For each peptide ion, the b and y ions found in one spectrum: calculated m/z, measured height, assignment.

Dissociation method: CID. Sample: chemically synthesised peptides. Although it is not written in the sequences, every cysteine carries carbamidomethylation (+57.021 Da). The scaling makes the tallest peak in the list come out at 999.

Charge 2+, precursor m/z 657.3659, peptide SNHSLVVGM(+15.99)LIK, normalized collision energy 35
<peaks>
(260.197,81) y(2)
(319.666,81) b(6)^2
(339.141,216) b(3)
(369.201,27) b(7)^2
(373.281,54) y(3)
(388.241,27) y(7)^2
(397.711,54) b(8)^2
(426.173,189) b(4)
(444.783,27) y(8)^2
(471.229,54) b(9)^2
(520.316,54) y(4)
(527.771,54) b(10)^2
(539.257,162) b(5)
(556.828,999) y(10)^2
(577.338,405) y(5)
(584.313,54) b(11)^2
(613.850,108) y(11)^2
(638.326,243) b(6)
(676.406,378) y(6)
(737.394,216) b(7)
(775.475,432) y(7)
(888.559,567) y(8)
(941.451,108) b(9)
(975.591,459) y(9)
(1054.535,189) b(10)
(1167.619,270) b(11)
</peaks>

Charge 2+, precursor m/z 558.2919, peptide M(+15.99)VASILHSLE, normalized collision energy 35
<peaks>
(247.111,240) b(2)
(261.145,50) y(2)
(299.663,30) y(5)^2
(318.148,280) b(3)
(348.177,40) y(3)
(356.205,20) y(6)^2
(384.707,40) b(7)^2
(399.721,20) y(7)^2
(405.180,60) b(4)
(428.223,160) b(8)^2
(435.240,70) y(8)^2
(484.774,529) y(9)^2
(485.235,480) y(4)
(518.264,100) b(5)
(598.320,300) y(5)
(631.348,80) b(6)
(711.404,130) y(6)
(768.407,140) b(7)
(798.436,609) y(7)
(855.439,110) b(8)
(869.473,999) y(8)
(968.541,460) y(9)
</peaks>

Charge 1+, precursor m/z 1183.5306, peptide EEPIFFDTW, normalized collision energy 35
<peaks>
(421.172,10) y(3)
(469.229,40) b(4)
(568.240,30) y(4)
(616.298,150) b(5)
(715.309,220) y(5)
(763.366,220) b(6)
(878.393,110) b(7)
(925.445,999) y(7)
(979.441,390) b(8)
</peaks>

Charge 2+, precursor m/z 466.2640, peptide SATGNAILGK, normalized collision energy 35
<peaks>
(159.076,166) b(2)
(204.134,222) y(2)
(260.124,111) b(3)
(317.146,278) b(4)
(387.229,777) y(8)^2
(430.302,111) y(4)
(501.340,55) y(5)
(615.310,166) b(7)
(672.404,333) y(7)
(728.394,166) b(8)
(773.452,999) y(8)
</peaks>

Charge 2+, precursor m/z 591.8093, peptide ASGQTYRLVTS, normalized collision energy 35
<peaks>
(207.098,210) y(2)
(306.166,20) y(3)
(344.156,30) b(4)
(369.711,20) y(6)^2
(382.688,20) b(7)^2
(419.250,30) y(4)
(420.235,10) y(7)^2
(439.230,90) b(8)^2
(445.204,50) b(5)
(484.264,90) y(8)^2
(488.764,400) b(9)^2
(512.775,40) y(9)^2
(539.288,999) b(10)^2
(556.291,60) y(10)^2
(575.351,110) y(5)
(608.267,20) b(6)
(738.414,130) y(6)
(764.369,80) b(7)
(839.462,80) y(7)
(877.453,130) b(8)
(976.521,909) b(9)
(1024.542,20) y(9)
</peaks>

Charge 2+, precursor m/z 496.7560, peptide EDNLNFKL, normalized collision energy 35
<peaks>
(245.077,40) b(2)
(260.197,460) y(2)
(261.158,60) y(4)^2
(359.120,30) b(3)
(374.721,80) y(6)^2
(407.265,679) y(3)
(431.209,200) b(7)^2
(432.235,120) y(7)^2
(472.204,50) b(4)
(521.308,999) y(4)
(586.247,40) b(5)
(634.392,120) y(5)
(733.315,90) b(6)
(748.435,120) y(6)
(861.410,120) b(7)
(863.462,20) y(7)
</peaks>

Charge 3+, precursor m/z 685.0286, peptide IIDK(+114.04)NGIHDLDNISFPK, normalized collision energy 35
<peaks>
(227.175,70) b(2)
(244.166,60) y(2)
(342.202,40) b(3)
(391.234,40) y(3)
(478.266,70) y(4)
(503.277,40) b(8)^2
(560.791,40) b(9)^2
(584.340,110) b(4)
(591.350,30) y(5)
(593.299,230) y(10)^2
(617.333,120) b(10)^2
(649.841,40) y(11)^2
(674.846,50) b(11)^2
(678.351,30) y(12)^2
(705.393,90) y(6)
(731.868,50) b(12)^2
(735.373,240) y(13)^2
(755.405,30) b(6)
(788.410,50) b(13)^2
(820.420,90) y(7)
(831.926,40) b(14)^2
(856.442,110) y(14)^2
(868.489,40) b(7)
(905.460,280) b(15)^2
(913.955,999) y(15)^2
(933.504,50) y(8)
(953.987,20) b(16)^2
(970.497,290) y(16)^2
(1048.531,60) y(9)
(1185.590,40) y(10)
</peaks>

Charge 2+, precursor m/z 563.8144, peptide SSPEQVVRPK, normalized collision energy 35
<peaks>
(244.166,60) y(2)
(400.267,90) y(3)
(401.167,20) b(4)
(428.256,10) y(7)^2
(442.235,10) b(8)^2
(476.782,999) y(8)^2
(490.762,10) b(9)^2
(499.335,100) y(4)
(520.298,20) y(9)^2
(529.225,10) b(5)
(598.404,60) y(5)
(628.294,20) b(6)
(726.462,80) y(6)
(727.362,40) b(7)
(855.505,20) y(7)
(883.463,110) b(8)
(952.557,30) y(8)
(980.516,10) b(9)
</peaks>

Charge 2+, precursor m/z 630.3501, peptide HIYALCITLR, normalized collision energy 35
<peaks>
(251.150,230) b(2)
(389.251,20) y(3)
(414.214,40) b(3)
(485.251,40) b(4)
(502.335,20) y(4)
(561.821,10) y(9)^2
(598.335,60) b(5)
(662.365,90) y(5)
(758.365,30) b(6)
(775.449,90) y(6)
(846.487,160) y(7)
(871.449,30) b(7)
(1009.550,999) y(8)
(1085.581,10) b(9)
(1122.634,90) y(9)
</peaks>

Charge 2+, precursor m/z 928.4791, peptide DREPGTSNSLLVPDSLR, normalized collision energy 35
<peaks>
(375.235,200) y(3)
(401.178,30) b(3)
(587.315,130) y(5)
(686.383,40) y(6)
(728.394,10) y(14)^2
(799.467,30) y(7)
(870.966,999) y(16)^2
(912.551,20) y(8)
(999.583,20) y(9)
(1057.491,10) b(10)
(1113.626,20) y(10)
(1170.575,40) b(11)
(1200.658,20) y(11)
(1269.643,120) b(12)
(1366.696,50) b(13)
(1455.780,110) y(14)
(1481.723,230) b(14)
(1584.823,20) y(15)
(1681.839,20) b(16)
</peaks>

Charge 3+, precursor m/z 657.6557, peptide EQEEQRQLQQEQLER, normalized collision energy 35
<peaks>
(258.108,70) b(2)
(273.156,10) y(4)^2
(304.162,160) y(2)
(337.677,20) y(5)^2
(387.151,80) b(3)
(400.680,120) b(6)^2
(401.706,120) y(6)^2
(417.246,260) y(3)
(464.710,40) b(7)^2
(465.736,160) y(7)^2
(516.194,50) b(4)
(521.252,110) b(8)^2
(522.278,180) y(8)^2
(545.304,500) y(4)
(585.281,220) b(9)^2
(586.307,180) y(9)^2
(644.252,20) b(5)
(649.310,130) b(10)^2
(664.357,360) y(10)^2
(674.347,509) y(5)
(713.831,150) b(11)^2
(728.387,829) y(11)^2
(777.861,50) b(12)^2
(792.908,569) y(12)^2
(800.353,50) b(6)
(802.405,999) y(6)
(834.403,40) b(13)^2
(857.429,969) y(13)^2
(898.924,70) b(14)^2
(921.459,10) y(14)^2
(928.412,40) b(7)
(930.464,629) y(7)
(1041.496,50) b(8)
(1043.548,70) y(8)
(1169.555,20) b(9)
(1171.607,20) y(9)
</peaks>

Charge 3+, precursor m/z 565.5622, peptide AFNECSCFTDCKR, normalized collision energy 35
<peaks>
(219.113,60) b(2)
(333.156,10) b(3)
(462.198,20) b(4)
(493.713,20) y(7)^2
(537.229,50) y(8)^2
(617.244,130) y(9)^2
(681.765,150) y(10)^2
(738.787,999) y(11)^2
(812.321,20) y(12)^2
</peaks>

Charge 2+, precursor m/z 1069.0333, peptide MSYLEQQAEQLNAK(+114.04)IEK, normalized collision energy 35
<peaks>
(382.143,110) b(3)
(389.239,210) y(3)
(495.227,70) b(4)
(624.270,160) b(5)
(631.377,400) y(4)
(693.373,20) y(11)^2
(702.414,380) y(5)
(752.328,140) b(6)
(757.402,60) y(12)^2
(816.457,999) y(6)
(821.923,100) y(13)^2
(874.917,50) b(14)^2
(878.465,320) y(14)^2
(880.387,240) b(7)
(929.541,679) y(7)
(931.459,110) b(15)^2
(951.424,330) b(8)
(959.997,200) y(15)^2
(995.981,140) b(16)^2
(1003.513,110) y(16)^2
(1057.600,440) y(8)
(1080.467,130) b(9)
(1186.643,859) y(9)
(1208.525,200) b(10)
(1257.680,979) y(10)
(1321.609,380) b(11)
(1385.738,450) y(11)
(1435.652,110) b(12)
(1506.689,210) b(13)
(1513.797,390) y(12)
(1642.839,170) y(13)
(1748.827,200) b(14)
(1755.924,10) y(14)
(1861.911,110) b(15)
(1990.954,20) b(16)
</peaks>

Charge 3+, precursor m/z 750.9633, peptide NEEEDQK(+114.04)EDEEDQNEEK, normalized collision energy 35
<peaks>
(244.093,180) b(2)
(276.155,60) y(2)
(373.135,150) b(3)
(381.667,10) y(6)^2
(405.198,40) y(3)
(494.204,40) b(7)^2
(502.178,160) b(4)
(510.709,20) y(8)^2
(519.241,130) y(4)
(558.726,50) b(8)^2
(568.223,70) y(9)^2
(616.239,170) b(9)^2
(617.205,140) b(5)
(632.744,90) y(10)^2
(647.299,110) y(5)
(680.760,50) b(10)^2
(762.326,410) y(6)
(802.795,70) b(12)^2
(817.842,100) y(12)^2
(866.824,100) b(13)^2
(875.356,500) y(13)^2
(891.369,240) y(7)
(923.846,10) b(14)^2
(939.877,679) y(14)^2
(987.401,100) b(7)
(988.367,210) b(15)^2
(1004.398,999) y(15)^2
(1020.412,130) y(8)
(1052.889,140) b(16)^2
(1068.920,40) y(16)^2
(1116.444,50) b(8)
(1135.439,140) y(9)
(1231.471,40) b(9)
(1264.481,50) y(10)
(1360.514,30) b(10)
(1489.556,20) b(11)
</peaks>